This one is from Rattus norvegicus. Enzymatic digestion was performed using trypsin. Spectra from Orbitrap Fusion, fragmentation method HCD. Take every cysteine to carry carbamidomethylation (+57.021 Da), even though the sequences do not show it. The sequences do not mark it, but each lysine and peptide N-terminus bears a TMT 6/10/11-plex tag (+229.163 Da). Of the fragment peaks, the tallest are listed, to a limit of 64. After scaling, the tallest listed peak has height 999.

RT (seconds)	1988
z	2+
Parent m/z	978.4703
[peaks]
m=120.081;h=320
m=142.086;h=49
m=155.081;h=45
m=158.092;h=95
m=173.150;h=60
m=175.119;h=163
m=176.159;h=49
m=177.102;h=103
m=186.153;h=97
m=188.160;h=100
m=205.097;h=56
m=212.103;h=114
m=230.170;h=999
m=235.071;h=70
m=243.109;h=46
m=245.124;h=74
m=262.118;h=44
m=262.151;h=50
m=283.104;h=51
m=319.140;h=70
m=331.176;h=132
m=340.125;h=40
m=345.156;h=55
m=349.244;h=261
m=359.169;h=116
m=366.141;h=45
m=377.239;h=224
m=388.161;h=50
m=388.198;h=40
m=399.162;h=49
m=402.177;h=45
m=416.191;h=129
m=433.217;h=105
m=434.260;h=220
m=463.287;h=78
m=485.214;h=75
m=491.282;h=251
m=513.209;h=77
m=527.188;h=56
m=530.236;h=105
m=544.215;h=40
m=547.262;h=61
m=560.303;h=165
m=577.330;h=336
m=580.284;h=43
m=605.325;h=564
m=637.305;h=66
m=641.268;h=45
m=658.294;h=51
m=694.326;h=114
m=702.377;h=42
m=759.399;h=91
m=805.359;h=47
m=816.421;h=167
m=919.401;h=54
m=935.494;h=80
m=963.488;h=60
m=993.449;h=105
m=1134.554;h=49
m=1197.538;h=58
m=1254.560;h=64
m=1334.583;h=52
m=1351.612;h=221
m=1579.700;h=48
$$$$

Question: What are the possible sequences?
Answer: FGGNPGGFGNQGGFGNSR
Probability: 99%

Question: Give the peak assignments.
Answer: 120.081 imm(F), 155.081 internal PG, 158.092 y1-NH3, 175.119 y1, 177.102 internal GF-CO, 205.097 internal GF, 212.103 internal NP, 230.170 whole tag, 243.109 internal NQ, 245.124 y2-NH3, 262.118 internal GGF, 262.151 y2, 319.140 internal FGN, 349.244 a1, 359.169 y3-NH3, 377.239 b1, 416.191 y4-NH3, 433.217 y4, 434.260 b2, 463.287 a3, 491.282 b3, 530.236 internal PGGFGN, 577.330 a4, 580.284 y5, 605.325 b4, 637.305 y6, 694.326 y7, 702.377 b5, 759.399 b6, 805.359 y8-NH3, 816.421 b7, 919.401 y9-NH3, 935.494 a8, 963.488 b8, 993.449 y10, 1134.554 b10, 1197.538 y12, 1254.560 y13, 1334.583 y14-NH3, 1351.612 y14, 1579.700 y17

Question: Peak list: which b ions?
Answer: b1, b2, b3, b4, b5, b6, b7, b8 and b10.

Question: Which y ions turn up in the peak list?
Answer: y1, y2, y4, y5, y6, y7, y10, y12, y13, y14 and y17.